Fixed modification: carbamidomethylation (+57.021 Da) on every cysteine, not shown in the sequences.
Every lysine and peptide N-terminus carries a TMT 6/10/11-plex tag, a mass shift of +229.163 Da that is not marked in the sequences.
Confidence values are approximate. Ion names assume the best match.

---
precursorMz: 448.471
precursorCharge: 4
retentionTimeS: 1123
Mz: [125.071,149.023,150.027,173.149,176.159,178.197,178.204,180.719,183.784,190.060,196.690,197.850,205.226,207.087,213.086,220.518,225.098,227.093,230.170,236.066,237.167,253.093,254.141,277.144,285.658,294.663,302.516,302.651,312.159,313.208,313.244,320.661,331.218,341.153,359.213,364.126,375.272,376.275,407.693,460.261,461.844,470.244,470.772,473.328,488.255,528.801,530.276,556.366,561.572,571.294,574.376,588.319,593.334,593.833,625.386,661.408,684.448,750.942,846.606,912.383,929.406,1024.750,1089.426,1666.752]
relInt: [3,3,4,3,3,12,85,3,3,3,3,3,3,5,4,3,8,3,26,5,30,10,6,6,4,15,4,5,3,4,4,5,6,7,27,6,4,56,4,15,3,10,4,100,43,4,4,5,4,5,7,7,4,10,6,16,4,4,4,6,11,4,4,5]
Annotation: 376.28 y(1) +K, 473.33 y(2) +P, 237.17 y(2)++, 574.38 y(3) +T, 661.41 y(4) +S, 359.21 b(1) +E, 488.26 b(2) +E, 556.37 y(3)-H2O, 470.24 b(2)-H2O, 571.29 b(3)-CH4SO, 929.41 b(6)-CH4SO, 331.22 a(1), 460.26 a(2), 207.09 internal-HS-H2O, 225.10 internal-HS, 253.09 internal-DH, 230.17 tag ion
Proposed peptide: EEM[Oxidation]NEDHSTPK
Confidence in the match: 99%
Close rivals: none close
Modifications: oxidation on M3; Matched intensity: 56%; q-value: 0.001; Order not fixed by the main ion series: M3-H7

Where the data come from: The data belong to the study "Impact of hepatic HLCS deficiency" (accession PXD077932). The sample material stems from Mus musculus. Sample details: run type: fraction series; material: liver; genotype: Hlcs floxed; time: 24 h fasted; tmt mix: eGFP-injected control and iCre-injected Hlcs liver knockout; fraction: 14. Proteins were cut into peptides with trypsin. Instrument used: Orbitrap Fusion Lumos. Fragmentation used: HCD.